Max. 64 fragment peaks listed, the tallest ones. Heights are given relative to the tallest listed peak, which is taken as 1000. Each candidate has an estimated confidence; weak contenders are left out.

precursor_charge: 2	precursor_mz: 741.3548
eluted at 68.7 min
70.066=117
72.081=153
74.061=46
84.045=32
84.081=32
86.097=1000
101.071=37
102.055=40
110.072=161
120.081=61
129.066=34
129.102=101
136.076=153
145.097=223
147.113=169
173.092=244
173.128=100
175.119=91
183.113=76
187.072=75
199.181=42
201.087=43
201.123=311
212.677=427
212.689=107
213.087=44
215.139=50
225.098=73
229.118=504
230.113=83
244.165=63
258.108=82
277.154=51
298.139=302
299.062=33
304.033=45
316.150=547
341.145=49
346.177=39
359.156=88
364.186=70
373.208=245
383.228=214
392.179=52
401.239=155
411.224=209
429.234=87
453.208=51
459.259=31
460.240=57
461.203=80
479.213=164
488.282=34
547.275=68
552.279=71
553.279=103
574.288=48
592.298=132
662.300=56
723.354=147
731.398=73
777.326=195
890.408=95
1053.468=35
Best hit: IDSLYLDDSSPEK [firm, 99%]
Molecular formula: C64H100N14O26; Calculated monoisotopic mass: 1480.6933 Da; Intensity explained: 60%; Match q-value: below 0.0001; Organism: Cryptococcus neoformans; Precursor neutral mass: 1480.695 Da; Order not fixed by the main ion series: I1-D2, P11-E12
Fragment assignments: y1 +K at 147.113, y3 +PE at 373.208, y4 +S at 460.240, y5 +S at 547.275, y6 +D at 662.300, y7 +D at 777.326, y8 +L at 890.408, y9 +Y at 1053.468, b2 +ID at 229.118, b3 +S at 316.150, b4 +L at 429.234, b5 +Y at 592.298, y1-H2O at 129.102, b3-H2O at 298.139, b4-H2O at 411.224, b5-H2O at 574.288, a2 at 201.123, a4 at 401.239, internal LY at 277.154, internal SLY-H2O at 346.177, internal SLY at 364.186, internal YLD at 392.179, internal DSLY at 479.213, imm. P at 70.066, imm. E-H2O at 84.045, imm. K-NH3 at 84.081, imm. L/I at 86.097, imm. E at 102.055, imm. Y at 136.076

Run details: Source organism: Cryptococcus neoformans VNI. Cells were broken by bead beating in lysis buffer and the cytoplasmic extract was cleaned on a concentrator gel. Proteins were reduced, alkylated and digested in-gel with trypsin. Label-free nanoLC-MS/MS was run on an EASY-nLC1000 with a Q Exactive HF. Recorded for this sample: strain: clinical isolate 2807 (VNI); material: cytoplasmic protein extract of yeast cells; medium: minimal medium. Cleaved with trypsin. Spectra were acquired on Q Exactive HF.